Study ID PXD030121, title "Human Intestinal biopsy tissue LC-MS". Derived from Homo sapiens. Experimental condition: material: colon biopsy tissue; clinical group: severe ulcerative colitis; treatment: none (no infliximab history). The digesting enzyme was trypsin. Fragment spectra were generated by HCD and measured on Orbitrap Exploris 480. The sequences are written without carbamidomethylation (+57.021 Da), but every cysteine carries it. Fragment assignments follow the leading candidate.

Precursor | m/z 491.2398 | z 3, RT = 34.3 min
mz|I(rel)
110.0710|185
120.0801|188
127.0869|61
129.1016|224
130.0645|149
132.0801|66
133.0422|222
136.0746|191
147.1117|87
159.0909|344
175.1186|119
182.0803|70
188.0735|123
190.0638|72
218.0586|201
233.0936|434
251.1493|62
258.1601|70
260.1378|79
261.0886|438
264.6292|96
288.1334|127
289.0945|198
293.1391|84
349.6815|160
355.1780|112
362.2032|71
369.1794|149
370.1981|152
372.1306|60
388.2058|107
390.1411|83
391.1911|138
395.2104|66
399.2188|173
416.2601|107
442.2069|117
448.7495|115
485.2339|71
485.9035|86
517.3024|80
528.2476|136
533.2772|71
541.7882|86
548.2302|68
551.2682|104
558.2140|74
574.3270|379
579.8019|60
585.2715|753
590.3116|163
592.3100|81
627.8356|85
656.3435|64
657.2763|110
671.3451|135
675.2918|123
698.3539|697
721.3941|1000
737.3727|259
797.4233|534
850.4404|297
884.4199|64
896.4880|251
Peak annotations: 175.1186 y1+; 391.1911 y3+; 528.2476 y4+; 264.6292 y4++; 585.2715 y5+; 293.1391 y5++; 698.3539 y6+; 349.6815 y6++; 797.4233 y7+; 399.2188 y7++; 896.4880 y8+; 448.7495 y8++; 541.7882 y9++; 592.3100 y10++; 395.2104 y10+++; 627.8356 y11++; 656.3435 y12++; 218.0586 b2+; 289.0945 b3+; 390.1411 b4+; 675.2918 b6+; 533.2772 y9-NH3++; 372.1306 b4-H2O+; 558.2140 b5-H2O+; 657.2763 b6-H2O+; 133.0422 a1+; 190.0638 a2+; 485.2339 p-H2O+++; 260.1378 TW-CO internal; 288.1334 TW internal; 110.0710 imm(H); 159.0909 imm(W)
Interpretation: CGATWVVLGHSER (0.99)
Mods: only the fixed ones
Chemical formula: C63H98N20O19S
Mass error: -4.2 ppm
Intensity explained: 50%
Backbone bonds with an ion: 11 of 12
Neutral mass: 1470.698 Da
Cleavage: one end was not made by the enzyme
Order taken from the database: S11-E12